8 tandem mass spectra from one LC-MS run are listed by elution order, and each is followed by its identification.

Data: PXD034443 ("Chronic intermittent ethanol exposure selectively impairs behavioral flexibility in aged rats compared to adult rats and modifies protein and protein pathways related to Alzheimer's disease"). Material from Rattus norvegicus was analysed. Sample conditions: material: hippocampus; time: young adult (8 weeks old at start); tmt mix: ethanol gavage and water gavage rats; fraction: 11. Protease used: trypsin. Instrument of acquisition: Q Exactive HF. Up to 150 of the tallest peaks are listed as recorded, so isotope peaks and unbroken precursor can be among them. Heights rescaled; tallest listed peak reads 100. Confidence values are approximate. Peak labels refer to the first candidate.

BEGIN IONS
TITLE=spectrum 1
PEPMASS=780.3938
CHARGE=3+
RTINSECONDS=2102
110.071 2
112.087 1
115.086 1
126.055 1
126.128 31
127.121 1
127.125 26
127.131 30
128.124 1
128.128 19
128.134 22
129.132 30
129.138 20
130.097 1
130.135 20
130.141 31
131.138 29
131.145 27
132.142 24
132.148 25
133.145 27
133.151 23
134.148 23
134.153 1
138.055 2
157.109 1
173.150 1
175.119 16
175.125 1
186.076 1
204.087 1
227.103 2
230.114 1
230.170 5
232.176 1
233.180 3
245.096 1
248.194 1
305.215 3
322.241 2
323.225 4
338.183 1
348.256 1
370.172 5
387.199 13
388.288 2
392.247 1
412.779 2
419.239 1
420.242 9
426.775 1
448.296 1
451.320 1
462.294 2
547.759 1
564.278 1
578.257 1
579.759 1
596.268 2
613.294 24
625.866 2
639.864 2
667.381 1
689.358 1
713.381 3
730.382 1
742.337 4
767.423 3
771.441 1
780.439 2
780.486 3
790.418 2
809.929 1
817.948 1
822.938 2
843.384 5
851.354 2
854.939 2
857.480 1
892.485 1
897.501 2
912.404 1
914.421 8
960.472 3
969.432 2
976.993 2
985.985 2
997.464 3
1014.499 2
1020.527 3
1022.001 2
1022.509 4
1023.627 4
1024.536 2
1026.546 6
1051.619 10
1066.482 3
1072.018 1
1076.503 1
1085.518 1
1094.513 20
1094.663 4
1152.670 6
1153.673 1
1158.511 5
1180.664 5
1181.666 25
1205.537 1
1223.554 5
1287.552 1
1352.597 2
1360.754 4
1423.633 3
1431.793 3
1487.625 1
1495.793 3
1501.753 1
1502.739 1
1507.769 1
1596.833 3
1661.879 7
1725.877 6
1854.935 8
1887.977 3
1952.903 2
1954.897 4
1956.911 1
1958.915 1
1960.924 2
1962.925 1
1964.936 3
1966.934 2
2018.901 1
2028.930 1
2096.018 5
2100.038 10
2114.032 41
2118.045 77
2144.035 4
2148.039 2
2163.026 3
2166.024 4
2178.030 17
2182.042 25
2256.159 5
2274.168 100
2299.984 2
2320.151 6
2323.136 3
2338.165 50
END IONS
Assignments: tag reporter (126.128); tag reporter (130.141); tag reporter (127.131); tag reporter (129.132); tag reporter (131.138); tag reporter (131.145); tag reporter (133.145); tag reporter (127.125); b5+ (1181.666); tag reporter (132.148); tag reporter (132.142); y5+ (613.294); tag reporter (133.151); tag reporter (134.148); tag reporter (128.134); tag reporter (129.138); y10-CH4SO+ (1094.513); tag reporter (130.135); tag reporter (128.128); y1+ (175.119); y3+ (387.199); b1+ (420.242); y8+ (914.421); y3-NH3+ (370.172); y11-CH4SO+ (1223.554); y10+ (1158.511); y7+ (843.384); y6+ (742.337); y13-CH4SO+ (1423.633); b7++ (713.381); y14++ (960.472); cleaved tag (305.215); y9-CH4SO+ (997.464); b12++ (976.993); b9-H2O++ (790.418); y5-NH3+ (596.268); y12-CH4SO+ (1352.597); b6++ (639.864); b3++ (462.294); b14-NH3+ (2148.039); b10-H2O++ (854.939); b2++ (426.775); y10++ (579.759); y11+ (1287.552); imm. R-NH3 (112.087); y10-CH4SO++ (547.759); tag reporter (128.124); a1+ (392.247); y13+ (1487.625); tag reporter (134.153); a5+ (1153.673); tag reporter (127.121); y1-H2O+ (157.109)
First choice: [TMTpro]-DK[TMTpro]AEEPM[Oxidation]ATEPEPDR
Assignment confidence: 0.99
Molecular formula: C86[13C]14H161N21[15N]4O36S; Precursor mass error: -0.5 ppm; Share of listed intensity explained: 53%; Cleavages seen: 12 of 14

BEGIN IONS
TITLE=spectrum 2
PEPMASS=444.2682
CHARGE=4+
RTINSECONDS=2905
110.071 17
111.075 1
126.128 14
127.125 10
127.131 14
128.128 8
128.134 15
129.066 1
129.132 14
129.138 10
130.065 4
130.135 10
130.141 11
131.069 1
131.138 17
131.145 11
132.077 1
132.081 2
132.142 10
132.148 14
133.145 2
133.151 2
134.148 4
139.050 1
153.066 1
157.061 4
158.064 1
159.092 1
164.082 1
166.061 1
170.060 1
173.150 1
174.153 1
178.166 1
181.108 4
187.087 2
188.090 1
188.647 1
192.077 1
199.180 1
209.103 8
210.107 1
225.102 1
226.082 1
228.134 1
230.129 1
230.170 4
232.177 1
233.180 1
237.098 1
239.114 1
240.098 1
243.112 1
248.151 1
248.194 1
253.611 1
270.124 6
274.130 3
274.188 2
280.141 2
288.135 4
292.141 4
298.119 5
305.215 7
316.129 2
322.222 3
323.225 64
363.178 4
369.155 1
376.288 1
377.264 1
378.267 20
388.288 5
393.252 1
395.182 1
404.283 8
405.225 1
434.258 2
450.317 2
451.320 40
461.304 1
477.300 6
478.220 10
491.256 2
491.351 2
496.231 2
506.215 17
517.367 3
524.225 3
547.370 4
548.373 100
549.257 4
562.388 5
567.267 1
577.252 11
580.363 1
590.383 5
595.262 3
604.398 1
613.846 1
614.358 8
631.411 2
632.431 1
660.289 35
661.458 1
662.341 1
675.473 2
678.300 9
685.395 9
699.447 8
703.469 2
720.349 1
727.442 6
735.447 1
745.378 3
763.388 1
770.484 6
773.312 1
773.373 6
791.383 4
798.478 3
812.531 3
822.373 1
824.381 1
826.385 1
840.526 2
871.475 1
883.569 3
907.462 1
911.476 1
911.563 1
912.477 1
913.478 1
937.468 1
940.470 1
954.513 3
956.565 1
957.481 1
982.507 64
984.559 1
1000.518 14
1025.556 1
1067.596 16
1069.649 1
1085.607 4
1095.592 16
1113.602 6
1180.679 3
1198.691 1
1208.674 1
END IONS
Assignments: y2+ (548.373); b6-H2O+ (982.507); y1+ (451.320); tag reporter (131.138); imm. H (110.071); b7-H2O+ (1095.592); tag reporter (128.134); tag reporter (129.132); tag reporter (126.128); b6+ (1000.518); tag reporter (127.131); tag reporter (132.148); tag reporter (131.145); tag reporter (130.141); tag reporter (129.138); tag reporter (127.125); tag reporter (132.142); tag reporter (130.135); AH internal (209.103); tag reporter (128.128); cleaved tag (305.215); b7+ (1113.602); a7+ (1085.607); tag reporter (134.148); AH-CO internal (181.108); tag reporter (133.151); AHA internal (280.141); tag reporter (133.145); b1+ (434.258); imm. W (159.092); b8-H2O+ (1208.674); b8++ (613.846); WAH internal (395.182); imm. H 13C (111.075); y3+ (661.458); AH internal 13C (210.107)
First choice: [TMTpro]-EWAHATIIPK[TMTpro]
Assignment confidence: 0.98
Molecular formula: C71[13C]14H134N16[15N]4O20; Precursor mass error: +0.1 ppm; Share of listed intensity explained: 54%; Cleavages seen: 5 of 9

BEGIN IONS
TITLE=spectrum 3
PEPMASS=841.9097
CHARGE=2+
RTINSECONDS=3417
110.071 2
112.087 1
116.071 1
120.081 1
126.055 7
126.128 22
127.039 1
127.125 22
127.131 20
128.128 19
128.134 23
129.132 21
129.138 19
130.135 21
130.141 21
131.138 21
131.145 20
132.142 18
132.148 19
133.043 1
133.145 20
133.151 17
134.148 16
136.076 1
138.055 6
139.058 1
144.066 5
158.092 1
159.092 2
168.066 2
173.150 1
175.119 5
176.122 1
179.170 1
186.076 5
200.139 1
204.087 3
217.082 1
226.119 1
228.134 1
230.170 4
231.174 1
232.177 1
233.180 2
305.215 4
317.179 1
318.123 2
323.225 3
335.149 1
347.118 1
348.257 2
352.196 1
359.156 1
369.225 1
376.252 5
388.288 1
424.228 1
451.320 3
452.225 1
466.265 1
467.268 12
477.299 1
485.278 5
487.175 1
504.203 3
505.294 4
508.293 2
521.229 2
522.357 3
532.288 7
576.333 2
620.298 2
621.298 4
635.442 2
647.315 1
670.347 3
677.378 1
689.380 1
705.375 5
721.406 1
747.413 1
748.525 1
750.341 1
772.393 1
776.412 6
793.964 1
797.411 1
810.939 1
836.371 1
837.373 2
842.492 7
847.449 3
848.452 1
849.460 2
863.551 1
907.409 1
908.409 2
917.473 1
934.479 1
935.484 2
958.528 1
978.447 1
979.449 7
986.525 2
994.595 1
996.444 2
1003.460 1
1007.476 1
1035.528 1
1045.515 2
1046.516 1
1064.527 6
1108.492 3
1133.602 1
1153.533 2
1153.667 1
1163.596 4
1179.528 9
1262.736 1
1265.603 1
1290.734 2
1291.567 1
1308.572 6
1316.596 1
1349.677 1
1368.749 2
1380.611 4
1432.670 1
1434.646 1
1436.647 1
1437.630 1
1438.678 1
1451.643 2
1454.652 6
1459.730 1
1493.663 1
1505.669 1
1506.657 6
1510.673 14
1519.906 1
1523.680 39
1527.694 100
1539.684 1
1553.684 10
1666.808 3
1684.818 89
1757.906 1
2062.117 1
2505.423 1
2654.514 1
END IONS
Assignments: tag reporter (128.134); tag reporter (127.125); tag reporter (126.128); tag reporter (130.135); tag reporter (129.132); tag reporter (130.141); tag reporter (131.138); tag reporter (127.131); tag reporter (131.145); tag reporter (133.145); tag reporter (128.128); tag reporter (129.138); tag reporter (132.148); tag reporter (132.142); tag reporter (133.151); tag reporter (134.148); b5+ (776.412); y1+ (175.119); b4+ (705.375); b1+ (376.252); b2+ (505.294); cleaved tag (305.215); b6+ (847.449); y3-NH3+ (504.203); y2-NH3+ (318.123); imm. W (159.092); b3+ (576.333); y4+ (620.298); b8-H2O+ (1045.515); a1+ (348.257); y3+ (521.229); y8+ (978.447); y2+ (335.149); imm. R-NH3 (112.087); a2+ (477.299); b6+ 13C (848.452); y1-NH3+ (158.092); a4+ (677.378); y6+ (836.371); y7+ (907.409); b8-H2O+ 13C (1046.516); imm. C(cam) (133.043); b7+ (934.479); y1+ 13C (176.122)
First choice: [TMTpro]-AEAEAASEVWC[Carbamidomethyl]R
Assignment confidence: 0.90
Molecular formula: C65[13C]7H112N18[15N]2O24S; Precursor mass error: -0.4 ppm; Share of listed intensity explained: 45%; Cleavages seen: 11 of 11

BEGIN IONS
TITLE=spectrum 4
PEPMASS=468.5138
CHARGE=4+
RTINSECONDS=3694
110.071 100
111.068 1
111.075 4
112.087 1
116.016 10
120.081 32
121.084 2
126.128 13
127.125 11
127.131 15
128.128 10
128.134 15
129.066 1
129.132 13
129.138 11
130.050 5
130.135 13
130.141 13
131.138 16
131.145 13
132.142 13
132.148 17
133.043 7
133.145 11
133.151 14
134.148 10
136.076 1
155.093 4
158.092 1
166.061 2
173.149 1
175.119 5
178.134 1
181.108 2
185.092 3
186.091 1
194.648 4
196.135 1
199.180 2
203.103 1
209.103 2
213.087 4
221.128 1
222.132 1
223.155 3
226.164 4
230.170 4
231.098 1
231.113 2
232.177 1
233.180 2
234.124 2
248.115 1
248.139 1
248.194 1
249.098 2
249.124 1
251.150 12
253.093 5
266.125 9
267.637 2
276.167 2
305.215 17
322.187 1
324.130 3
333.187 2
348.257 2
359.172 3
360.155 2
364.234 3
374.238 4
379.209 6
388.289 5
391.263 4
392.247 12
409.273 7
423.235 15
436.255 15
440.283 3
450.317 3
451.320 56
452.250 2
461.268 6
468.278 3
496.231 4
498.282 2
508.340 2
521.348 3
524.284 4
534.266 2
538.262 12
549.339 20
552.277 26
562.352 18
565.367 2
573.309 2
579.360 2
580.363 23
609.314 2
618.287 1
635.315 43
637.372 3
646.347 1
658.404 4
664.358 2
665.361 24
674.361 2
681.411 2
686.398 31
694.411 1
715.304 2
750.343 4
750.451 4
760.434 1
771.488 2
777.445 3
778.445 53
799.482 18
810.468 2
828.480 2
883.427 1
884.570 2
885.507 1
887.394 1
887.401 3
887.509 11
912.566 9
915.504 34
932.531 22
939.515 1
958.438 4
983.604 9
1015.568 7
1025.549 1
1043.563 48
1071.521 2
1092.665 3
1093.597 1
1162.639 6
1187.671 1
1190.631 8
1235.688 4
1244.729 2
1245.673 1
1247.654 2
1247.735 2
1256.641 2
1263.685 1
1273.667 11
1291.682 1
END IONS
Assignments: imm. H (110.071); y1+ (451.320); b4+ (778.445); b6+ (1043.563); b5+ (915.504); imm. F (120.081); b2+ (552.277); b3+ (665.361); y2+ (580.363); y2-H2O+ (562.352); tag reporter (132.148); cleaved tag (305.215); tag reporter (131.138); tag reporter (128.134); tag reporter (127.131); tag reporter (133.151); tag reporter (130.141); tag reporter (129.132); tag reporter (131.145); tag reporter (126.128); tag reporter (130.135); tag reporter (132.142); LH internal (251.150); b1+ (392.247); tag reporter (127.125); a5+ (887.509); tag reporter (129.138); tag reporter (133.145); b8-H2O+ (1273.667); tag reporter (134.148); tag reporter (128.128); HQ internal (266.125); b7+ (1190.631); imm. C(cam) (133.043); a6+ (1015.568); LHQ internal (379.209); a7+ (1162.639); a4+ (750.451); y1++ (226.164); a2+ (524.284); TE-H2O internal (213.087); imm. H 13C (111.075); LH-CO internal (223.155); a3+ (637.372); LLH internal (364.234); b2-H2O+ (534.266); y3+ (681.411); y4+ (828.480); y4-H2O+ (810.468); imm. F 13C (121.084); FT-H2O internal (231.113); b6-H2O+ (1025.549); b8++ (646.347); b8+ (1291.682); TE-CO internal (203.103); TE internal (231.098); y6+ (1093.597); FT-CO internal (221.128); a8+ (1263.685); y5-NH3+ (939.515); FT internal (249.124); b4-H2O+ (760.434)
First choice: [TMTpro]-SC[Carbamidomethyl]LLHQFTEK[TMTpro]
Assignment confidence: 0.99
Molecular formula: C71[13C]14H137N17[15N]4O23S; Precursor mass error: -0.4 ppm; Share of listed intensity explained: 67%; Cleavages seen: 9 of 9

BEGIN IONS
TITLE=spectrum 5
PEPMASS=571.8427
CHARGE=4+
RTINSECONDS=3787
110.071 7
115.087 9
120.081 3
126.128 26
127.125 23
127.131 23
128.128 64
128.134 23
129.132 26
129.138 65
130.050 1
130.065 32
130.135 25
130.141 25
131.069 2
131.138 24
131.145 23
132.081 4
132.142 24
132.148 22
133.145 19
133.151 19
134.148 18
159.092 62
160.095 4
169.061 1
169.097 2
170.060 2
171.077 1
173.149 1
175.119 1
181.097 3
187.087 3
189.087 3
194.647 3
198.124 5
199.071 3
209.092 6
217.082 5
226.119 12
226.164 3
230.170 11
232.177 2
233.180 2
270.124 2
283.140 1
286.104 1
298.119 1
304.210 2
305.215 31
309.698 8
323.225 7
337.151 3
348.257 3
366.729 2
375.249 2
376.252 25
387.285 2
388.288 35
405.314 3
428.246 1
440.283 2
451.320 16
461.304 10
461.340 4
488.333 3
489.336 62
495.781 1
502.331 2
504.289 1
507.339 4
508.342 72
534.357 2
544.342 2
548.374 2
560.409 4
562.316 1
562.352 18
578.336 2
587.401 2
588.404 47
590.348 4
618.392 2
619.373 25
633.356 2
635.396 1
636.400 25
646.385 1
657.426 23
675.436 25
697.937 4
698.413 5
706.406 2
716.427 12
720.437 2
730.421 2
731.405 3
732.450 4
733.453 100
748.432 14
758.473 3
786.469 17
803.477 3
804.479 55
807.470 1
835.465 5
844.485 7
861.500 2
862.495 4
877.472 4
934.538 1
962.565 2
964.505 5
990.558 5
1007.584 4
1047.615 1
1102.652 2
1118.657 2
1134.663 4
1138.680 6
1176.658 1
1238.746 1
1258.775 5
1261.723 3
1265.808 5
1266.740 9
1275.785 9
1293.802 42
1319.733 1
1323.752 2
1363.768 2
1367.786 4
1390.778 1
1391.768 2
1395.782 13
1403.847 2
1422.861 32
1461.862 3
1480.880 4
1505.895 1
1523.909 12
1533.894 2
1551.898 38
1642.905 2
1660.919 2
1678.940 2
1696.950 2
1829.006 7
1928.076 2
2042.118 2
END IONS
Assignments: y4+ (733.453); y2+ (508.342); tag reporter (129.138); tag reporter (128.128); imm. W (159.092); b2+ (489.336); b5+ (804.479); b3+ (588.404); b8+ (1551.898); b7+ (1422.861); cleaved tag (305.215); tag reporter (129.132); tag reporter (126.128); b1+ (376.252); y3-NH3+ (619.373); y3+ (636.400); b4+ (675.436); tag reporter (130.141); tag reporter (130.135); tag reporter (132.142); tag reporter (131.138); tag reporter (127.125); tag reporter (127.131); tag reporter (131.145); b4-H2O+ (657.426); tag reporter (128.134); tag reporter (132.148); tag reporter (133.145); tag reporter (133.151); K[TMTpro]E internal (562.352); tag reporter (134.148); b5-H2O+ (786.469); y1+ (451.320); EWK[TMTpro] internal (748.432); PQ internal (226.119); a8+ (1523.909); y4-NH3+ (716.427); y5-H2O+ (844.485); PQ-CO internal (198.124); b6+ (990.558); SE internal (217.082); SEWK[TMTpro] internal (835.465); imm. W 13C (160.095); y5+ (862.495); a3+ (560.409); a2+ (461.340); y7+ (1480.880); EWK[TMTpro]E internal (877.472); SE-H2O internal (199.071); a1+ (348.257); y1++ (226.164); SE-CO internal (189.087); y3-H2O+ (618.392); K[TMTpro]E-H2O internal (544.342); a6+ (962.565); EWK[TMTpro]-H2O internal (730.421); y9+ (1696.950); K[TMTpro]E-CO internal (534.357); b8-H2O+ (1533.894); y9-H2O+ (1678.940); PQG internal (283.140)
First choice: [TMTpro]-ALVSEWK[TMTpro]EPQGK[TMTpro]
Assignment confidence: 0.99
Molecular formula: C86[13C]21H173N19[15N]6O28; Precursor mass error: +0.4 ppm; Share of listed intensity explained: 77%; Cleavages seen: 11 of 11

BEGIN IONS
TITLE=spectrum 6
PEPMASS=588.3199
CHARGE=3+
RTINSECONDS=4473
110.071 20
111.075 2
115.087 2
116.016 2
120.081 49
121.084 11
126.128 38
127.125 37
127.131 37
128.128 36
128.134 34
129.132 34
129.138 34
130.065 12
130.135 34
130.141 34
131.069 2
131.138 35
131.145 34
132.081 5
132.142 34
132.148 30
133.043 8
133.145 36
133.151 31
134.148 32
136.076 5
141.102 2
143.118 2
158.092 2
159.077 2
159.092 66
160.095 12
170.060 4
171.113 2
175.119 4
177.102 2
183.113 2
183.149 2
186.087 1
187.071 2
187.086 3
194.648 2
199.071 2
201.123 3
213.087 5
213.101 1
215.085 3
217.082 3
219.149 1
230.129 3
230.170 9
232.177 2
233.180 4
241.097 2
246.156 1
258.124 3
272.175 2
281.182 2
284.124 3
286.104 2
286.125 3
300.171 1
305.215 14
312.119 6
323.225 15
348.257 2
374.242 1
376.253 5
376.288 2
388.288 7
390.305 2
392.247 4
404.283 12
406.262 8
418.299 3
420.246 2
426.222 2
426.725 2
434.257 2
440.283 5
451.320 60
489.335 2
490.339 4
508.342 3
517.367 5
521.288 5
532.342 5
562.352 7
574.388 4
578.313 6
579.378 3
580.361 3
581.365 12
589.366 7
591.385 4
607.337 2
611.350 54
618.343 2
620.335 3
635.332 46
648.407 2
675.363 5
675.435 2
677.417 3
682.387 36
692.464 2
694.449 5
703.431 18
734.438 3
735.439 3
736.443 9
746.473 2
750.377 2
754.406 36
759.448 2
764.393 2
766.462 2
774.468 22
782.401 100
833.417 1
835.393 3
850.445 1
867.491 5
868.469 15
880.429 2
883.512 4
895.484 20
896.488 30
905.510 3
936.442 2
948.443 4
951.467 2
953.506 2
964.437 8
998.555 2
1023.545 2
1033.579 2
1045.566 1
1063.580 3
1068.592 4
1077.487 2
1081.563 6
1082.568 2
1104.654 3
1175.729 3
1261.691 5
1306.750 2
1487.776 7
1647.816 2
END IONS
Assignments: b5+ (782.401); imm. W (159.092); y1+ (451.320); y2+ (611.350); imm. F (120.081); b4+ (635.332); tag reporter (126.128); tag reporter (127.125); tag reporter (127.131); tag reporter (133.145); a5+ (754.406); y3+ (682.387); tag reporter (128.128); tag reporter (131.138); tag reporter (129.132); tag reporter (130.135); tag reporter (131.145); tag reporter (128.134); tag reporter (132.142); tag reporter (129.138); tag reporter (130.141); tag reporter (134.148); tag reporter (133.151); tag reporter (132.148); b6+ (895.484); y4+ (868.469); cleaved tag (305.215); imm. W 13C (160.095); imm. F 13C (121.084); imm. C(cam) (133.043); b3+ (578.313); b7+ (1081.563); b2+ (521.288); a6+ (867.491); b1+ (392.247); WA-CO internal (230.129); WA internal (258.124); a4+ (607.337); y4-NH3++ (426.222); y4-NH3++ 13C (426.725); EG-CO internal (159.077); b7+ 13C (1082.568); IW-CO internal (272.175); EG internal (187.071); b5-H2O+ (764.393); IW internal (300.171)
First choice: [TMTpro]-SEGGFIWAC[Carbamidomethyl]K[TMTpro]
Assignment confidence: 0.99
Molecular formula: C68[13C]14H125N15[15N]4O21S; Precursor mass error: +0.5 ppm; Share of listed intensity explained: 72%; Cleavages seen: 9 of 9

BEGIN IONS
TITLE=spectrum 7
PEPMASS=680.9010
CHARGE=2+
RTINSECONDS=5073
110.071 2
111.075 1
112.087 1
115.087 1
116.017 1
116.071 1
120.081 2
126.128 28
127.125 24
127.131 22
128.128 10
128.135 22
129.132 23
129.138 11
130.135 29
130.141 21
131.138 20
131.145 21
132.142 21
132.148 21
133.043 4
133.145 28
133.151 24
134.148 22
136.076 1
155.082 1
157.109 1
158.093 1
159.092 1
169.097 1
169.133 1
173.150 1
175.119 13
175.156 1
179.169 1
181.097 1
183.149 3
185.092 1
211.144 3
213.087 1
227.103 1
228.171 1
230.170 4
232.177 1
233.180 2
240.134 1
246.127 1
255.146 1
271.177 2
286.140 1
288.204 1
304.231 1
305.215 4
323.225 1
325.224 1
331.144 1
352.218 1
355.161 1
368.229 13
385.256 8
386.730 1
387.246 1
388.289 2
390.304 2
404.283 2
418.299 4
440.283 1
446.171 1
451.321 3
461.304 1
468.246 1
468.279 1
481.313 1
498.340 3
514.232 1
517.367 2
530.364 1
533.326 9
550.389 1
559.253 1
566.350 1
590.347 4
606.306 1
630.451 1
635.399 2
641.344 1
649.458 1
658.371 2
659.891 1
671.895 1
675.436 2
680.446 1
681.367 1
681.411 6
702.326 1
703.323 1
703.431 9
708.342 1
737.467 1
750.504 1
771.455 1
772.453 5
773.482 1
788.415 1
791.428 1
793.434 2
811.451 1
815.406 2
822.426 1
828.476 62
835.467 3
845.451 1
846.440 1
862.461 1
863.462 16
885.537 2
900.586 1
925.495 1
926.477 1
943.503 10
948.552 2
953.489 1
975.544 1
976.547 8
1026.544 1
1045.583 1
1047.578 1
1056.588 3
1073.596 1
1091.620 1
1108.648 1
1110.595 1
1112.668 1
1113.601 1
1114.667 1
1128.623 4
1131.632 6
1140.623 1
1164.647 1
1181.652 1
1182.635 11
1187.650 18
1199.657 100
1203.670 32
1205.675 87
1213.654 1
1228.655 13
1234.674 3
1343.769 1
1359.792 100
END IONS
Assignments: y7+ (828.476); tag reporter (130.135); tag reporter (133.145); tag reporter (126.128); tag reporter (127.125); tag reporter (133.151); tag reporter (129.132); tag reporter (134.148); tag reporter (127.131); tag reporter (128.135); tag reporter (131.145); tag reporter (132.142); tag reporter (130.141); tag reporter (132.148); tag reporter (131.138); b5+ (863.462); y1+ (175.119); y3-NH3+ (368.229); tag reporter (129.138); tag reporter (128.128); y8+ (943.503); b4+ (703.431); b2+ (533.326); y3+ (385.256); b6+ (976.547); cleaved tag (305.215); imm. C(cam) (133.043); b1+ (418.299); b3+ (590.347); a5+ (835.467); y4+ (498.340); a1+ (390.304); a6+ (948.552); a4+ (675.436); y2-NH3+ (271.177); y5+ (658.371); y8-NH3+ (926.477); y1-NH3+ (158.093); GLC[Carbamidomethyl] internal (331.144); y6+ (771.455); parent-H2O++ (671.895); imm. R-NH3 (112.087); DGLC[Carbamidomethyl] internal (446.171); y4-NH3+ (481.313); y7-NH3+ (811.451); y2+ (288.204); y1-H2O+ (157.109); y8-H2O+ (925.495); y5-NH3+ (641.344); DGL internal (286.140); b5-H2O+ (845.451); b7+ (1073.596)
First choice: [TMTpro]-LDGLC[Carbamidomethyl]IPLR
Assignment confidence: 0.99
Molecular formula: C54[13C]7H106N14[15N]2O16S; Precursor mass error: +0.4 ppm; Share of listed intensity explained: 54%; Cleavages seen: 8 of 8

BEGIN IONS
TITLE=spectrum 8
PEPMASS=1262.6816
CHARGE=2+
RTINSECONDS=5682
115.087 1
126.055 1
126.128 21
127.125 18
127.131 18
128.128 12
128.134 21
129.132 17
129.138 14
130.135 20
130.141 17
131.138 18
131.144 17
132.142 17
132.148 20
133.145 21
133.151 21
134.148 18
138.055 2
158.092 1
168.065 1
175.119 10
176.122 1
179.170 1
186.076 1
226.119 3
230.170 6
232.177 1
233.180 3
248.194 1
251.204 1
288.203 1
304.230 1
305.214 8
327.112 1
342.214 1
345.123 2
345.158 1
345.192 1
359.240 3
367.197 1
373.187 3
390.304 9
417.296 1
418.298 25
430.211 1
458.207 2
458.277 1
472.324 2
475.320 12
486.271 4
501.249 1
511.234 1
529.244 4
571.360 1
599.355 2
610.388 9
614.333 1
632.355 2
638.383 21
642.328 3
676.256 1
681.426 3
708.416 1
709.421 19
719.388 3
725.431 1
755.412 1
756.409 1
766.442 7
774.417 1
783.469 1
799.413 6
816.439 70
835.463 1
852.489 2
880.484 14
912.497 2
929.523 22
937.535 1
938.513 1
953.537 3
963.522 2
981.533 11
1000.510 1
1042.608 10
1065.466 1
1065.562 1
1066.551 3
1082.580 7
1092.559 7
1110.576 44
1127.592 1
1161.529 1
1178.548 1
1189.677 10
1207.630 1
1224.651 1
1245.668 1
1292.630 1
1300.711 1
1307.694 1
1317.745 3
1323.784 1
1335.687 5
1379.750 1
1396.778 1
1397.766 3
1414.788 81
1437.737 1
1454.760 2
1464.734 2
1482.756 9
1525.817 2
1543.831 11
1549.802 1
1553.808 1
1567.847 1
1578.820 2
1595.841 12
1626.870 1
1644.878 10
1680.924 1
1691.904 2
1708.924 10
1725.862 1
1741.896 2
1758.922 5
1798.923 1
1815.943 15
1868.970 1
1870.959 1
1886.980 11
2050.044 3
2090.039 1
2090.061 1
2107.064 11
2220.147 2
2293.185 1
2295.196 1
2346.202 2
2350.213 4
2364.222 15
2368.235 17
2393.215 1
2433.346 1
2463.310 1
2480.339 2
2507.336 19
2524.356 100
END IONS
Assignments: parent+ (2524.356); y12+ (1414.788); y7+ (816.439); b8+ (1110.576); b1+ (418.298); y8+ (929.523); tag reporter (128.134); tag reporter (133.151); b3+ (638.383); tag reporter (126.128); tag reporter (133.145); tag reporter (132.148); tag reporter (130.135); b4+ (709.421); tag reporter (131.138); tag reporter (127.131); tag reporter (127.125); tag reporter (134.148); tag reporter (129.132); tag reporter (130.141); tag reporter (131.144); tag reporter (132.142); y16+ (1815.943); tag reporter (129.138); b6+ (880.484); tag reporter (128.128); b2+ (475.320); b12+ (1595.841); y19+ (2107.064); y13+ (1543.831); y17+ (1886.980); b7+ (981.533); y1+ (175.119); b13+ (1708.924); y9+ (1042.608); y10+ (1189.677); y14+ (1644.878); a3+ (610.388); b11+ (1482.756); a1+ (390.304); cleaved tag (305.214); b8-H2O+ (1092.559); b5+ (766.442); a8+ (1082.580); y7-NH3+ (799.413); b10+ (1335.687); y15+ (1758.922); PSC[Carbamidomethyl]IA internal (529.244); PQFI internal (486.271); PQF internal (373.187); PSC[Carbamidomethyl]IAI internal (642.328); y12-NH3+ (1397.766); PQ internal (226.119); y3+ (359.240); y11+ (1317.745); y18+ (2050.044); a7+ (953.537); y6+ (719.388); a4+ (681.426); y13-H2O+ (1525.817); IPSC[Carbamidomethyl] internal (458.207); a6+ (852.489); b7-H2O+ (963.522); a11+ (1454.760); y5+ (632.355); PQFII internal (599.355); b13-NH3+ (1691.904); PSC[Carbamidomethyl] internal (345.123); y15-NH3+ (1741.896); y8-NH3+ (912.497); b12-NH3+ (1578.820); b11-H2O+ (1464.734); y4+ (472.324); b18-NH3+ (2220.147); b9+ (1207.630); y2+ (288.203); a10+ (1307.694); y16-NH3+ (1798.923); a12+ (1567.847); y14-H2O+ (1626.870); PSC[Carbamidomethyl]-H2O internal (327.112); y11-NH3+ (1300.711); y1-NH3+ (158.092); y19-NH3+ (2090.039); y3-NH3+ (342.214); y12-H2O+ (1396.778); y17-H2O+ (1868.970); y1+ 13C (176.122); a13+ (1680.924); C[Carbamidomethyl]IA internal (345.158)
First choice: [TMTpro]-LGYAGNTEPQFIIPSC[Carbamidomethyl]IAIR
Assignment confidence: 0.99
Molecular formula: C108[13C]7H183N27[15N]2O32S; Precursor mass error: +0.2 ppm; Share of listed intensity explained: 90%; Cleavages seen: 19 of 19